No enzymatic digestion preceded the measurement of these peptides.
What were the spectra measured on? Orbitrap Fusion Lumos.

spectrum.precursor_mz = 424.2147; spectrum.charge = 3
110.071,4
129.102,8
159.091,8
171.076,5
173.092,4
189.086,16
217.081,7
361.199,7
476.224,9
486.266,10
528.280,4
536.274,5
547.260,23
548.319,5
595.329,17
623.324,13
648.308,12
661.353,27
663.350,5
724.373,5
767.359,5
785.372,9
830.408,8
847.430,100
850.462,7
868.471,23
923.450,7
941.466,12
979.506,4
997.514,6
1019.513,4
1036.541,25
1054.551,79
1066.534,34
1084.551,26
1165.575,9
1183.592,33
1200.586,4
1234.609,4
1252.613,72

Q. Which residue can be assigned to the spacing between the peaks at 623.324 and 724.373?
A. The distance between the peaks is 101.049, which fits the residue mass of threonine (T), 101.048.

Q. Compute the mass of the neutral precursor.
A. Subtract 1.00728 from the m/z and multiply the result by 3: 1269.622 Da.

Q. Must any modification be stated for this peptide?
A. Nope.

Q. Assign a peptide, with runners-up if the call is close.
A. {"SEIRHTADRW": 0.99}

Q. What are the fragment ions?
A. 1054.551 [y_8] | 1066.534 [b_9] | 1183.592 [y_9] | 1036.541 [y_8-H2O] | 547.260 [y_4] | 595.329 [a_5] | 189.086 [a_2] | 623.324 [b_5] | 648.308 [y_5] | 941.466 [y_7] | 486.266 [b_4] | 785.372 [y_6] | 1165.575 [y_9-H2O] | 476.224 [y_3] | 159.091 [imm W] | 361.199 [y_2] | 217.081 [b_2] | 923.450 [y_7-H2O] | 767.359 [y_6-H2O] | 724.373 [b_6] | 173.092 [internal-TA] | 110.071 [imm H]

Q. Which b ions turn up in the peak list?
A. b2, b4, b5, b6 and b9.

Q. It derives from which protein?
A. Heat shock protein beta-1 (HSPB1, P04792), residues 86 to 95.

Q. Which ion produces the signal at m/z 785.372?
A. The ion observed at m/z 785.372 is y_6. It represents the last 6 residues (HTADRW), charge 1+.